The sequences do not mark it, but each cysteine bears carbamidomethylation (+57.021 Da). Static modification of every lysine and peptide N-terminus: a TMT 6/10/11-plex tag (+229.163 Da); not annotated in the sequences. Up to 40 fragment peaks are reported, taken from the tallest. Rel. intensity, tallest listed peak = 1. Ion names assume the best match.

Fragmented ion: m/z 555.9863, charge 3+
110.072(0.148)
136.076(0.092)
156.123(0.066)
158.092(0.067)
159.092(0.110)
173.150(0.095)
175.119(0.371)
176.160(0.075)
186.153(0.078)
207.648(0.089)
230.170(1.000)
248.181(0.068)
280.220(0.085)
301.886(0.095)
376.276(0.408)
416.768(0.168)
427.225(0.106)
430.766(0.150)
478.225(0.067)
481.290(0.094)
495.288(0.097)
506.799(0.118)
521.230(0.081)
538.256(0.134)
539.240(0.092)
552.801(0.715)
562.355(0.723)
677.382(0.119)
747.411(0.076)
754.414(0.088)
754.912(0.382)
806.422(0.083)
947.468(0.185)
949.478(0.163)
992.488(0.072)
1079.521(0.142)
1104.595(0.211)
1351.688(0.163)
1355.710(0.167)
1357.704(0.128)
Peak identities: {"159.092": "imm W", "230.170": "whole tag", "376.276": "y1", "430.766": "b4^2", "495.288": "b5^2", "552.801": "b6^2", "562.355": "y2", "677.382": "y3", "806.422": "y4", "992.488": "y6", "1079.521": "y7", "1104.595": "b6"}
Peptide candidates:
- KSGEEDWK: 0.99
Modified residues: only the fixed ones
Formula: C66[13C]12H123N14[15N]3O22
Calculated mass: 1664.9342 Da
Mass error: +1.7 ppm
Cleavages seen: 6 of 7
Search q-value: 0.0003
From protein: Supervillin (Svil, Q8K4L3)
Residues: 1093-1100
Taxon: Mus musculus

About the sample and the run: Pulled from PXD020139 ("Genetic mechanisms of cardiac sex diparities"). The sample material stems from Mus musculus. The proteins underwent trypsin digestion. Peptides were fragmented with HCD and the spectra were recorded on Q Exactive HF.